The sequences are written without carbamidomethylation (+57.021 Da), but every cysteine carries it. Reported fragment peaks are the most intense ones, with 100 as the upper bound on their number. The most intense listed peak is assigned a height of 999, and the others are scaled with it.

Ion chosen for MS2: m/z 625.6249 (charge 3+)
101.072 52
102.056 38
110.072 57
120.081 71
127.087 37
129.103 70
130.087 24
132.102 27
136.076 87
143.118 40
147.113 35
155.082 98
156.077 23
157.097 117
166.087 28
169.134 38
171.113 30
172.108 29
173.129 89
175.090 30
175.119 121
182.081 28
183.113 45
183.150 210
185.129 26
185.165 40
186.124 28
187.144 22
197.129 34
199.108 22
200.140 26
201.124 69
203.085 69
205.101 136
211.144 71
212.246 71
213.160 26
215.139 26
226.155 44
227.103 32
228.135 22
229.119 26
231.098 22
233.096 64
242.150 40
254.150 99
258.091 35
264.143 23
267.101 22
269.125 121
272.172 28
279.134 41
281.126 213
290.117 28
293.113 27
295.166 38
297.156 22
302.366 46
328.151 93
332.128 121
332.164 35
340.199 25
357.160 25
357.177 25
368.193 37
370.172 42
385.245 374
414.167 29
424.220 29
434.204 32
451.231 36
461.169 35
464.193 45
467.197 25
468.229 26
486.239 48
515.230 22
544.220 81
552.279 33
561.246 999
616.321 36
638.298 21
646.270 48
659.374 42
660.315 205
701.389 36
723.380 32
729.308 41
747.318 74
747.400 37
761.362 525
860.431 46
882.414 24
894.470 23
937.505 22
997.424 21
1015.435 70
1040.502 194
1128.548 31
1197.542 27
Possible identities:
* TMGPVCTPGNVTVPCER - almost certain, 99%
Modifications: only the fixed ones | Formula: C76H127N23O26S3 | Calculated mass: 1873.8485 Da | Precursor error: +2.3 ppm | Matched intensity: 54% | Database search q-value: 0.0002 | Observed mass: 1873.853 Da
Fragment annotation:
- 561.246: y4
- 761.362: y6
- 281.126: y4(2+)
- 660.315: y5
- 205.101: a2
- 269.125: int. PGN
- 175.119: y1
- 254.150: int. GPV
- 155.082: int. GP
- 173.129: int. VT-28
- 544.220: y4-17
- 747.318: b7
- 1015.435: b10
- 201.124: int. VT
- 233.096: b2
- 646.270: b6
- 486.239: b5
- 860.431: y7
- 183.113: int. VT-18
- 464.193: y3
- 370.172: int. TPGN
- 729.308: b7-18
- 102.056: E immonium
- 169.134: int. PV-28
- 368.193: int. PGNV
- 127.087: int. GP-28
- 258.091: int. PC
- 197.129: int. PV
- 1128.548: y10
- 171.113: int. TP-28
- 290.117: b3
- 1197.542: b12-18
- 468.229: b5-18
- 357.160: int. PVC
- 199.108: int. TP
- 997.424: b10-18

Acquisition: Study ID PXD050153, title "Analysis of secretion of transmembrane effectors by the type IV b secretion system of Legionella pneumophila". organism=Legionella pneumophila. Proteolysis: trypsin. The instrument was Q Exactive, and the fragmentation method was HCD.